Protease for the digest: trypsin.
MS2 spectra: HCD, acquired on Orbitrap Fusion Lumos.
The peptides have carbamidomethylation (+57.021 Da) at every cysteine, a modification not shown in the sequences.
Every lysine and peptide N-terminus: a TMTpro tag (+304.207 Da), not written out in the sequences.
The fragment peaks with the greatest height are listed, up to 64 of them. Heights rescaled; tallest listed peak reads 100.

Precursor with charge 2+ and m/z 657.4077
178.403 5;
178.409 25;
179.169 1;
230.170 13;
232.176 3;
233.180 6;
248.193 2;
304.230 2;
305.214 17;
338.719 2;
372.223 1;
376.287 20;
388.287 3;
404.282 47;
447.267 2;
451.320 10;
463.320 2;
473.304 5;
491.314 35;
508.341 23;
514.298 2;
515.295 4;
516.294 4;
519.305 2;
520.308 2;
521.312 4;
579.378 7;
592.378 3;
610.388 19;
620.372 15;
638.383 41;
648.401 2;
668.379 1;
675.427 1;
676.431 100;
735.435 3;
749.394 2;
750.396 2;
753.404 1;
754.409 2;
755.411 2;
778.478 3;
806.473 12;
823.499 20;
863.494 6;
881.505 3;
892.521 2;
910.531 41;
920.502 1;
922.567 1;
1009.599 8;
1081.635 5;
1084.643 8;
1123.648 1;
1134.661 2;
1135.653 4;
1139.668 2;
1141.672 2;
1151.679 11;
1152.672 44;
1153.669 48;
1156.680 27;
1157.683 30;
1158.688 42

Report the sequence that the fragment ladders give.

Precursor at m/z 657.4077 and 2+, hence neutral mass 1312.801 Da.

y-ion series, C-terminus onward, starting at 19.018 (water plus a proton):
y1 451.320: +432.302 = K(+304.21)
y2 508.341: +57.021 = G
y3 579.378: +71.037 = A
y4 676.431: +97.053 = P
y5 823.499: +147.068 = F
y6 910.531: +87.032 = S
Gap between the last y ion and the whole peptide (MH+): 403.28 = V with the terminal +304.21

b ladder (N-terminus first), start = proton (1.007):
b1 404.282: +403.275 = V with the terminal +304.21
b2 491.314: +87.032 = S
b3 638.383: +147.069 = F
b4 735.435: +97.052 = P
b5 806.473: +71.038 = A
b6 863.494: +57.021 = G
Step from the final b ion to the whole peptide (MH+ - H2O): 432.30 = K(+304.21)

VSFPAGK is the matched peptide, and its calculated mass is 1312.800 Da.

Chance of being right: 99%
Identified fragments: 676.431 = y4, 404.282 = b1, 910.531 = y6, 638.383 = b3, 491.314 = b2, 508.341 = y2, 823.499 = y5, 376.287 = a1, 610.388 = a3, 305.214 = intact tag, 620.372 = b3-H2O, 806.473 = b5, 451.320 = y1, 579.378 = y3, 863.494 = b6, 473.304 = b2-H2O, 735.435 = b4, 778.478 = a5, 338.719 = y4++, 648.401 = parent-H2O++, 463.320 = a2, 892.521 = y6-H2O